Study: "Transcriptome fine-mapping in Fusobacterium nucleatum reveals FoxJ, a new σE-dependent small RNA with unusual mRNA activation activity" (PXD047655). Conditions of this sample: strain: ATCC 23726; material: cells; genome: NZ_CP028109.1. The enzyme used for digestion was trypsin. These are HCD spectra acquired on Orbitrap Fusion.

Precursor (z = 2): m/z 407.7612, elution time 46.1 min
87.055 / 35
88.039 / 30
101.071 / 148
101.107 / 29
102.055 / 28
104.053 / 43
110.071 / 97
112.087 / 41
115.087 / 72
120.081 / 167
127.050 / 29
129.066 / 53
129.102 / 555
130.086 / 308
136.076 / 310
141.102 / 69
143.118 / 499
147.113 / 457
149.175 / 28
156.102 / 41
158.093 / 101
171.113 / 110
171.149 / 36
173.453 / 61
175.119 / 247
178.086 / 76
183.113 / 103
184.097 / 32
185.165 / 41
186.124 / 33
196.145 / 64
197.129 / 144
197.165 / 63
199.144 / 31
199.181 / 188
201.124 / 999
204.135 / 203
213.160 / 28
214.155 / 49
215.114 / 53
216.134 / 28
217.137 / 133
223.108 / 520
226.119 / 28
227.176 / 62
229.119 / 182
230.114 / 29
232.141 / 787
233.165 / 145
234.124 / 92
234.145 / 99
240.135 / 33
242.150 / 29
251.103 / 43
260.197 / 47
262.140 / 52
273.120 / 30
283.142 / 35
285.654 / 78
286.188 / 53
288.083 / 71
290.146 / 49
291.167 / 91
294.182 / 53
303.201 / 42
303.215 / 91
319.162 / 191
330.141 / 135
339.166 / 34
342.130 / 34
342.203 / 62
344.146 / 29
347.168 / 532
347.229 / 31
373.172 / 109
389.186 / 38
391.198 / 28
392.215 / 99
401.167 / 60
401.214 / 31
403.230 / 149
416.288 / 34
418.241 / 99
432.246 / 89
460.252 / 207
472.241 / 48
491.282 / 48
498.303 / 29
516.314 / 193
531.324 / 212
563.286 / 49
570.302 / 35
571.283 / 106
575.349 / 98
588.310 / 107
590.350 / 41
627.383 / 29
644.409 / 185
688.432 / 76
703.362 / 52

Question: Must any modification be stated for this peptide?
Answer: Nope.

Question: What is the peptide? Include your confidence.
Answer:
* KLILDGR 85%

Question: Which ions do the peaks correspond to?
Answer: 175.12 [y1], 232.14 [y2], 347.17 [y3], 460.25 [y4], 158.09 [y1-NH3], 215.11 [y2-NH3], 330.14 [y3-NH3], 101.11 [a1], 88.04 [immonium D], 112.09 [immonium R-NH3]
Another precursor seems to contribute: IGDDLVGK [z=2] - 147.11 [y1], 171.11 [b2], 204.14 [y2], 303.20 [y3], 401.17 [b4], 416.29 [y4], 703.36 [y7]